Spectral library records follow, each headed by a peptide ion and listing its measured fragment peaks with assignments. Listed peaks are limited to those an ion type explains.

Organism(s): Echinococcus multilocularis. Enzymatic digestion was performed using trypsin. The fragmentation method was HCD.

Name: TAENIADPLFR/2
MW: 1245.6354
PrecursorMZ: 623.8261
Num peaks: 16
86.097 100 imm L/I
87.056 9 imm N
88.040 9 imm D
102.055 12 imm E
120.081 18 imm F
145.097 30 a(2)
173.092 37 b(2)
175.119 23 y(1)
388.184 5 a(4)
416.179 5 b(4)
515.298 5 y(4)-NH3
529.267 4 b(5)
532.327 94 y(4)
718.389 27 y(6)
831.467 10 y(7)
945.522 11 y(8)
Certainty: very high, 99%